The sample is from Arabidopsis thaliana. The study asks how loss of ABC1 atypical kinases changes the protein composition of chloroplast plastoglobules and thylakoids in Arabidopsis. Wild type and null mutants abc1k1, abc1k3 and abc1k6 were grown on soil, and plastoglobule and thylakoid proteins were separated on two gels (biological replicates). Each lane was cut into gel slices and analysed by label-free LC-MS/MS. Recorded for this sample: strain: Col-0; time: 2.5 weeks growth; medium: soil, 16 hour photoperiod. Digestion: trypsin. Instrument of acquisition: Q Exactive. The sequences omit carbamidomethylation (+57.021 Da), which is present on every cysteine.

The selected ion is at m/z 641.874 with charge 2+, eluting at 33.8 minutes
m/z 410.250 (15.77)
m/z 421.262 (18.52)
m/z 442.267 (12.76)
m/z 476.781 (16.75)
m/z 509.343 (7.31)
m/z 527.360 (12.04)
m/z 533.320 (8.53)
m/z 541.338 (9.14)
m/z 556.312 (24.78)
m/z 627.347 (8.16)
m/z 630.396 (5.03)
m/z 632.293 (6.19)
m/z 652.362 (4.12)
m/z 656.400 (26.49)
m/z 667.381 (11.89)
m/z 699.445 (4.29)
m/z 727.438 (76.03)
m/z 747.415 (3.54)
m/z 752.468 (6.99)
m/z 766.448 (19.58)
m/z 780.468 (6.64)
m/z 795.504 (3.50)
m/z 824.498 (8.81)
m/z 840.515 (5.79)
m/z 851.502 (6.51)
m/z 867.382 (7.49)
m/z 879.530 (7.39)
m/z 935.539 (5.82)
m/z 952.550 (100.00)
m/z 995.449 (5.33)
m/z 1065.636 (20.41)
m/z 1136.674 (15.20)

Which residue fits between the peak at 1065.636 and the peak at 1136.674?
Gap 71.038: alanine (A), residue mass 71.037.

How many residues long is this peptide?
Length: 12 residues.

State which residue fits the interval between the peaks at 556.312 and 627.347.
Gap: 71.035 | Match: alanine (A) | Residue mass: 71.037

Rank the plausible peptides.
SVVKLEAPQLAQ
Probability correct: 0.99

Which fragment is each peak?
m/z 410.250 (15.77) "unassigned"
m/z 421.262 (18.52) "unassigned"
m/z 442.267 (12.76) "int KLEA"
m/z 476.781 (16.75) "b(9)++"
m/z 509.343 (7.31) "b(5)-H2O"
m/z 527.360 (12.04) "b(5)"
m/z 533.320 (8.53) "b(10)++"
m/z 541.338 (9.14) "unassigned"
m/z 556.312 (24.78) "y(5)"
m/z 627.347 (8.16) "y(6)"
m/z 630.396 (5.03) "unassigned"
m/z 632.293 (6.19) "unassigned"
m/z 652.362 (4.12) "unassigned"
m/z 656.400 (26.49) "b(6)"
m/z 667.381 (11.89) "unassigned"
m/z 699.445 (4.29) "a(7)"
m/z 727.438 (76.03) "b(7)"
m/z 747.415 (3.54) "unassigned"
m/z 752.468 (6.99) "unassigned"
m/z 766.448 (19.58) "unassigned"
m/z 780.468 (6.64) "unassigned"
m/z 795.504 (3.50) "unassigned"
m/z 824.498 (8.81) "b(8)"
m/z 840.515 (5.79) "unassigned"
m/z 851.502 (6.51) "unassigned"
m/z 867.382 (7.49) "unassigned"
m/z 879.530 (7.39) "unassigned"
m/z 935.539 (5.82) "unassigned"
m/z 952.550 (100.00) "b(9)"
m/z 995.449 (5.33) "unassigned"
m/z 1065.636 (20.41) "b(10)"
m/z 1136.674 (15.20) "b(11)"

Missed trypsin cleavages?
missed=1; after K4.

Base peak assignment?
Peak at m/z 952.550, assigned b(9): the first 9 residues (SVVKLEAPQ), charge 1+.